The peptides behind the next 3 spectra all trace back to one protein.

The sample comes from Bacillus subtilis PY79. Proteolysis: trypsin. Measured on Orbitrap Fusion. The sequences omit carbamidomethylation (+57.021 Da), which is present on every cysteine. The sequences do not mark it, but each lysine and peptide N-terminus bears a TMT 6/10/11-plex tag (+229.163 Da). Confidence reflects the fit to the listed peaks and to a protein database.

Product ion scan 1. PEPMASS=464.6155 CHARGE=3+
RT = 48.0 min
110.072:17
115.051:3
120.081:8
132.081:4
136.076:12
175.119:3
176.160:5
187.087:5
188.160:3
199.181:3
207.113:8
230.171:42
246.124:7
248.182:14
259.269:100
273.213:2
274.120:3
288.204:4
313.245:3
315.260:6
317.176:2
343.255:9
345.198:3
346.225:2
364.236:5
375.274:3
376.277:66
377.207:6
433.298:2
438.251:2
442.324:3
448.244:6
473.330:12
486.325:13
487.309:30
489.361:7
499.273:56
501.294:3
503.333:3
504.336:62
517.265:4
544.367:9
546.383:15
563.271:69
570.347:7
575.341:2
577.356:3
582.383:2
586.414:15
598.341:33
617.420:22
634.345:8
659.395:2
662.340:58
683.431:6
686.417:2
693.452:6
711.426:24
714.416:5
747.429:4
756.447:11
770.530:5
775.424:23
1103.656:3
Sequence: M[+15.9949]ADVLIQK
Match confidence: firm
Other candidates: nothing close
Peak assignments:
y1 376.277
y2 504.336
y3 617.420
b1 377.207
b2 448.244
b3 563.271
b4 662.340
b5 775.424
y2-H2O 486.325
y2-NH3 487.309
b3-CH4SO 499.273
b4-CH4SO 598.341
b5-CH4SO 711.426
a4 634.345
a5 747.429
cleaved tag 230.171

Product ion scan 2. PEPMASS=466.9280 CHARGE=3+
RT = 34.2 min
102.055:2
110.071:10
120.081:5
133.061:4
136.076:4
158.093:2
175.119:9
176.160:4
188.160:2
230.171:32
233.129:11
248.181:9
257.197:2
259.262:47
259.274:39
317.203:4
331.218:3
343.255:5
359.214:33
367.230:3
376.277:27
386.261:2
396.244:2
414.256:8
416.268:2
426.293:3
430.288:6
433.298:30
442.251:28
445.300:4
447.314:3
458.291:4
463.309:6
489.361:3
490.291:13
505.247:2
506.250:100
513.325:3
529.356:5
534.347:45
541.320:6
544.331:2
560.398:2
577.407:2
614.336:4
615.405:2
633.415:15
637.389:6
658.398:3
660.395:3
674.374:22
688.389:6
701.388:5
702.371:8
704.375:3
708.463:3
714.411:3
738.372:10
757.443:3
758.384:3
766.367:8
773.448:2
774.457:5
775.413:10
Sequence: EM[+15.9949]PYVTGK
Match confidence: firm
Other candidates: nothing close
Peak assignments:
y1 376.277
y2 433.298
y3 534.347
y4 633.415
b1 359.214
b2 506.250
b4 766.367
y2-NH3 416.268
y4-H2O 615.405
b2-CH4SO 442.251
b4-CH4SO 702.371
a1 331.218
a4 738.372
E immonium 102.055
Y immonium 136.076
cleaved tag 230.171

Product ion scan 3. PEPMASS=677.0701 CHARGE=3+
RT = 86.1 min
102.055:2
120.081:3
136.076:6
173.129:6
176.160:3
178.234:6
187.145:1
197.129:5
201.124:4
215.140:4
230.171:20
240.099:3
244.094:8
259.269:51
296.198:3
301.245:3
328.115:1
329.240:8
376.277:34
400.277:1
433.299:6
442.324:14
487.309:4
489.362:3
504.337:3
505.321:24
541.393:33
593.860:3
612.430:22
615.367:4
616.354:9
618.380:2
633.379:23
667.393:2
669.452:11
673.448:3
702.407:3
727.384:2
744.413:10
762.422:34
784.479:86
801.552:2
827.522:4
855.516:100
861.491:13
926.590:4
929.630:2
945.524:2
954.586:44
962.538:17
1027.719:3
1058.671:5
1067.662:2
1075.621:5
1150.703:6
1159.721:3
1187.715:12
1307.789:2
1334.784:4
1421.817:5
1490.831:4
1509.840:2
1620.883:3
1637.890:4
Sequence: VLVAGDAVITVEQEK
Match confidence: firm
Other candidates: nothing close
Peak assignments:
y1 376.277
y2 505.321
y3 633.379
y4 762.422
y5 861.491
y6 962.538
y7 1075.621
b1 329.240
b2 442.324
b3 541.393
b4 612.430
b5 669.452
b6 784.479
b7 855.516
b8 954.586
b9 1067.662
y2-H2O 487.309
y3-H2O 615.367
y3-NH3 616.354
y4-H2O 744.413
b10-H2O 1150.703
a1 301.245
a7 827.522
a8 926.590
internal TV-CO 173.129
internal IT-CO 187.145
internal IT-H2O 197.129
internal TV 201.124
internal IT 215.140
internal AGD 244.094
E immonium 102.055
cleaved tag 230.171

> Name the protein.
Probable metallo-hydrolase YflN (yflN, O34409).

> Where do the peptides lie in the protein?
EMPYVTGK (106-113), VLVAGDAVITVEQEK (183-197), MADVLIQK (198-205).

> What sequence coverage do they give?
Of the 264 residues in the protein, the peptides cover 31, or 12%.